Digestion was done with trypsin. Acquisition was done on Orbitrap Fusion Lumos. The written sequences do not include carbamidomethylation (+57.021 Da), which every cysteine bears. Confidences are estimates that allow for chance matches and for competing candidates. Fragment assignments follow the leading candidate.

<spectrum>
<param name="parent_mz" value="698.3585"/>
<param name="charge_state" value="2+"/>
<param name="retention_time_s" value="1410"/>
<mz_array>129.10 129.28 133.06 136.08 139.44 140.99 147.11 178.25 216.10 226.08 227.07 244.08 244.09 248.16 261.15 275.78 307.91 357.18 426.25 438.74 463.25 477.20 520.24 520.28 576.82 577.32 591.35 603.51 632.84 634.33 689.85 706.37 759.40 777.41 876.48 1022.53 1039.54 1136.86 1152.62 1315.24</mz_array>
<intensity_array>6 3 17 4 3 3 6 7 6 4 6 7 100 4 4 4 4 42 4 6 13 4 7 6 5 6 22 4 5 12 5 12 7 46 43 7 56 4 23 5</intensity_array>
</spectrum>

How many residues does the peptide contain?
Peptide length = 13 residues.

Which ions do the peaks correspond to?
y1 +K (147.11), y2 +T (248.16), y5 +GGT (463.25), y6 +K (591.35), y7 +D (706.37), y8 +A (777.41), y9 +V (876.48), y9^2+ (438.74), y10 +Y (1039.54), y10^2+ (520.28), y11 +L (1152.62), y11^2+ (576.82), b2 +DQ (244.09), b3 +L (357.18), b4 +Y (520.24), y1-H2O (129.10), y8-H2O (759.40), b2-H2O (226.08), b2-NH3 (227.07), a2 (216.10), prec-NH3^2+ (689.85), imm. Y (136.08), y11^2+ 13C (577.32)

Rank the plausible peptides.
DQLYVADKGGTTK
Confidence: 99%

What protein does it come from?
S9 family peptidase (CTM46_10455, A0A2D3LMW3), residues 162 to 174 (not unique: other genes encoding it, 10).

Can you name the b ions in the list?
b2, b3 and b4.

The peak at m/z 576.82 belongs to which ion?
m/z 576.82, ion y11^2+, the last 11 residues (LYVADKGGTTK), charge 2+.

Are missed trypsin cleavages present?
Yes, 1: after K8.